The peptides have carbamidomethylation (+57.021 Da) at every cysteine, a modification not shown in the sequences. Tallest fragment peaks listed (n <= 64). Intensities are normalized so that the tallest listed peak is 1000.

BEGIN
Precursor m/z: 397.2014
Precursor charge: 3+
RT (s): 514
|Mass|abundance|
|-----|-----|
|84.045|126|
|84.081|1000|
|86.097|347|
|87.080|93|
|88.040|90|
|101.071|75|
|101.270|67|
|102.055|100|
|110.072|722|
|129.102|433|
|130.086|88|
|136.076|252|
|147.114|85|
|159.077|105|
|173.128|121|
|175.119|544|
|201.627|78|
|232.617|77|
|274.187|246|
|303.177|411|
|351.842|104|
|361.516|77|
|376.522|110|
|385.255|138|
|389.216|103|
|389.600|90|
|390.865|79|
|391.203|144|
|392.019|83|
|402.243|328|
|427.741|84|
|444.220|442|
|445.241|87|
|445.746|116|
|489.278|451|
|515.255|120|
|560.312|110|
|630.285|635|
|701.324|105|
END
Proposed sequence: RASEADASVQR
Certainty: firm
Modifications: none | Formula: C46H80N18O19 | Mass error: -2.0 ppm | Bonds covered: 7 of 10 | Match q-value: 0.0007 | Precursor neutral mass: 1188.582 Da
Fragment ions:
ion	m/z
imm(E-H2O)	84.045
imm(D)	88.040
imm(Q)	101.071
imm(E)	102.055
y(1)+	175.119
y(3)++	201.627
y(2)+	303.177
parent-H2O+++	391.203
y(3)+	402.243
b(4)+	444.220
y(4)+	489.278
b(5)+	515.255
y(5)+	560.312
b(6)+	630.285
b(7)+	701.324

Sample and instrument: The biological source of the sample is Methylocystis hydrogenophila. Experimental condition: strain: SC2; material: cells. The proteins were cleaved with trypsin. Measured on Q Exactive.